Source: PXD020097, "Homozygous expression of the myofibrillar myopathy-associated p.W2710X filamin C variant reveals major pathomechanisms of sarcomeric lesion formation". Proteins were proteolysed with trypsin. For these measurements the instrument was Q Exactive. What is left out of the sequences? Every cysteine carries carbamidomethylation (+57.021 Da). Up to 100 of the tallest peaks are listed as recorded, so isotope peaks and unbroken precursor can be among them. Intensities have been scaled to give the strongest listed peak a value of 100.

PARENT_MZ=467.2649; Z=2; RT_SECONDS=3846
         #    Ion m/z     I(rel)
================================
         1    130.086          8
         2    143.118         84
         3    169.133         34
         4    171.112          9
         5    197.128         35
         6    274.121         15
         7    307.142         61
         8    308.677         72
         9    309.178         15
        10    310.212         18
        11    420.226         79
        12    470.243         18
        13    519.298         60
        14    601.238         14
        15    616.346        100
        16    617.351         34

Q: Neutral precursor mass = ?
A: The calculation (m/z − 1.00728) × 2 returns 932.515 Da.

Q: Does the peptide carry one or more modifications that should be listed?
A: No.

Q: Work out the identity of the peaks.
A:
| m/z | ion |
|---|---|
| 130.086 | y1-NH3 |
| 143.118 | a2 |
| 169.133 | int(PV-CO) |
| 171.112 | b2 |
| 197.128 | int(PV) |
| 274.121 | int(LC) |
| 307.142 | y2 |
| 308.677 | y5++ |
| 309.178 | y5++ isotope |
| 310.212 | int(PVL) |
| 420.226 | y3 |
| 470.243 | int(PVLC) |
| 519.298 | y4 |
| 616.346 | y5 |
| 617.351 | y5 isotope |

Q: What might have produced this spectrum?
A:
  GIFPVLCK [99%]

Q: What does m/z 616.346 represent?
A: At m/z 616.346 the ion is y5, which denotes the last 5 residues (PVLCK), charge 1+.

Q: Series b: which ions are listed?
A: b2.

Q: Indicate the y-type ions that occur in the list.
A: y2, y3, y4 and y5.